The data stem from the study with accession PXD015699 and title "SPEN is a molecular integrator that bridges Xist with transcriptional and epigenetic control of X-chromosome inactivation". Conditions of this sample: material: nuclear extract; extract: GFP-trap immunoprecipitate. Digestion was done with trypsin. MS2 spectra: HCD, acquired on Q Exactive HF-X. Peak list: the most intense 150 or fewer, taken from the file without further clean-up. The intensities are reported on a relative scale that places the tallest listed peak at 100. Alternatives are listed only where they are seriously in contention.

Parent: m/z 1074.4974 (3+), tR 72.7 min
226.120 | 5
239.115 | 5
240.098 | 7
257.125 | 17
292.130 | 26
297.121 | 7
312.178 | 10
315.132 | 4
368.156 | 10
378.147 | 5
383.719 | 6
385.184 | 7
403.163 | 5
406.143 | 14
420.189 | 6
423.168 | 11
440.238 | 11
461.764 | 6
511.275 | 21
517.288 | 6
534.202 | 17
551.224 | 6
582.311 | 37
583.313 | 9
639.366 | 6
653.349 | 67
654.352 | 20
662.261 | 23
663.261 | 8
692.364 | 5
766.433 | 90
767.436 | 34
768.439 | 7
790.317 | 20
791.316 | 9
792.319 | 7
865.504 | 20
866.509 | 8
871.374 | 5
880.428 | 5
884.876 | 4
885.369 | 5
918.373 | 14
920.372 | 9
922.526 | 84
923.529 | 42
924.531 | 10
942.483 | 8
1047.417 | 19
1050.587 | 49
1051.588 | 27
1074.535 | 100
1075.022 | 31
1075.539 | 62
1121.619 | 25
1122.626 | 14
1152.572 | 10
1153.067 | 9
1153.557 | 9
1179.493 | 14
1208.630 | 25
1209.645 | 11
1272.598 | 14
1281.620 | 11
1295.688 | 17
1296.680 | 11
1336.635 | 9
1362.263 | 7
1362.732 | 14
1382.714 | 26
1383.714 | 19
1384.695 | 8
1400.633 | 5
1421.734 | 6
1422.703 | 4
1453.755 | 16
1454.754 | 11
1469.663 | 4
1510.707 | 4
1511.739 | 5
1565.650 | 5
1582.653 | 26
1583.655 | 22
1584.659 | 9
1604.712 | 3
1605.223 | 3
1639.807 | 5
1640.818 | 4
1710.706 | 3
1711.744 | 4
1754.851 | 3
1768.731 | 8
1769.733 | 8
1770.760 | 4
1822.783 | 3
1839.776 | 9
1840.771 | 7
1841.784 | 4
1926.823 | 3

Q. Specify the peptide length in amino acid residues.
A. 28 amino acid residues.

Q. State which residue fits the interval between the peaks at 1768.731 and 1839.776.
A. Subtraction gives 71.045, which matches the residue mass of alanine (A) (71.037).

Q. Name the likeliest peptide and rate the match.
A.
#1 (-17.03)-QMYQQQQEEYKDWASSSAQGVIAAAQHR (0.99)

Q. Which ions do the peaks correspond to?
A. y7+ (766.433), y9+ (922.526), y6+ (653.349), y10+ (1050.587), y9+ M+1 (923.529), y5+ (582.311), y7+ M+1 (767.436), y10+ M+1 (1051.588), int YQ (292.130), b12+ (1582.653), y14+ (1382.714), y12+ (1208.630), y11+ (1121.619), b5+ (662.261), b12+ M+1 (1583.655), y4+ (511.275), y6+ M+1 (654.352), y8+ (865.504), b6+ (790.317), b8+ (1047.417), y14+ M+1 (1383.714), int QQ (257.125), b4+ (534.202), y13+ (1295.688), y15+ (1453.755), y11+ M+1 (1122.626), b3+ (406.143), b7+ (918.373), int MYQ (423.168), y13+ M+1 (1296.680), y3+ (440.238), y15+ M+1 (1454.754), y9+ M+2 (924.531), y2+ (312.178), y21++ (1152.572), y5+ M+1 (583.313), b12+ M+2 (1584.659), b14++ (920.372), y21++ M+1 (1153.067), b6+ M+1 (791.316), b14+ (1839.776), b5+ M+1 (663.261), y8+ M+1 (866.509), b13+ (1768.731), b13+ M+1 (1769.733), y7+ M+2 (768.439), b6+ M+2 (792.319), b14+ M+1 (1840.771), int QQQ (385.184), int YQQ (420.189), y10-NH3++ (517.288), y9++ (461.764), y7++ (383.719), y16+ (1639.807), a3+ (378.147), b12-NH3+ (1565.650), b13++ (884.876), y16+ M+1 (1640.818), b14+ M+2 (1841.784), y17+ (1754.851), b15+ (1926.823)